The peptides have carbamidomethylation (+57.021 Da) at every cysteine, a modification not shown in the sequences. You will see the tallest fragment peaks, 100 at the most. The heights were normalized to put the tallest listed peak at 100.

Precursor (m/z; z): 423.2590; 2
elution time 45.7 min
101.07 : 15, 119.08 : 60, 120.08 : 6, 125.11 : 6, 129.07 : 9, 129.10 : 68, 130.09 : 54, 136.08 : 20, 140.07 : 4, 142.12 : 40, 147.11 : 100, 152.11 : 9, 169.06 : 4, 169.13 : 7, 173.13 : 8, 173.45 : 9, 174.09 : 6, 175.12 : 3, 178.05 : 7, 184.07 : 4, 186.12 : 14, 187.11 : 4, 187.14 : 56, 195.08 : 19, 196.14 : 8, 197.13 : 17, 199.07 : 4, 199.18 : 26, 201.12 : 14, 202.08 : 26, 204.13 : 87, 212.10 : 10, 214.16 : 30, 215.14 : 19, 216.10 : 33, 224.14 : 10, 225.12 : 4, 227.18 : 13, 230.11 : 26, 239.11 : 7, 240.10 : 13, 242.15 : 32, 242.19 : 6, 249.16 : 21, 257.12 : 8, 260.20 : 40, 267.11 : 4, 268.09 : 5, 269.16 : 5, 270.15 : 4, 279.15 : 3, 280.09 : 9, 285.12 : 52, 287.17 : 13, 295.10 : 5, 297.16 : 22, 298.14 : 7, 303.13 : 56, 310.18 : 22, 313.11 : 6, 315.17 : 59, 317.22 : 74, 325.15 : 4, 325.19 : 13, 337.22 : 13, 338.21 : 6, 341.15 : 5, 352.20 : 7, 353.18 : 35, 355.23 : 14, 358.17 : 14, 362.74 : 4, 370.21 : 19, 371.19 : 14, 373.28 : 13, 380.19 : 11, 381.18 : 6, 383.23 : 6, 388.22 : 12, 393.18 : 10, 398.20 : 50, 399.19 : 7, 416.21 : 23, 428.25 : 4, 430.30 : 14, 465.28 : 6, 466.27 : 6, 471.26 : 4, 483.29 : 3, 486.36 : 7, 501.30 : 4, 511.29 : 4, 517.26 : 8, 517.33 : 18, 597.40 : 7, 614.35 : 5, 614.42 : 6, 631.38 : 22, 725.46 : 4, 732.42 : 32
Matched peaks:
147.11 → y1 +K
204.13 → y2 +G
317.22 → y3 +I
430.30 → y4 +L
517.33 → y5 +S
631.38 → y6 +N
732.42 → y7 +T
215.14 → b2 +IT
416.21 → b4 +NS
129.10 → y1-H2O
130.09 → y1-NH3
186.12 → y2-H2O
187.11 → y2-NH3
614.35 → y6-NH3
197.13 → b2-H2O
398.20 → b4-H2O
399.19 → b4-NH3
511.29 → b5-H2O
187.14 → a2
388.22 → a4
285.12 → int TNS-H2O
297.16 → int NSL-H2O
303.13 → int TNS
315.17 → int NSL
428.25 → int NSLI
Peptide matches:
1. ITNSLIGK, probability 99%
PTMs: none
Molecular formula: C37H68N10O12
Theoretical neutral mass: 844.5018 Da
Error: +1.9 ppm
Bonds covered: 7 of 7
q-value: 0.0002
Species: Fusobacterium nucleatum
Precursor neutral mass: 844.503 Da
Order not shown by the fragments: none
Probable co-eluting peptide: TQQIIIK/2 at m/z 422.27, with b2 230.11, y2 260.20, b3 358.17, y3 373.28, b4 471.26, y4 486.36, y5 614.42

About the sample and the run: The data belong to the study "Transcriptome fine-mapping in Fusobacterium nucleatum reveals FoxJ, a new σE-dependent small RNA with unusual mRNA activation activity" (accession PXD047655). Sample species: Fusobacterium nucleatum subsp. nucleatum ATCC 23726. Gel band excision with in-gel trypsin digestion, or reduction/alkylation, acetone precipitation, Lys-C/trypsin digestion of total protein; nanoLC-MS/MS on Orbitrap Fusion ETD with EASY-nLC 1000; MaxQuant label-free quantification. Experimental condition: strain: ATCC 23726; material: cells; genome: NZ_CP028109.1. Proteolysis: trypsin. Instrument: Orbitrap Fusion; fragmentation: HCD.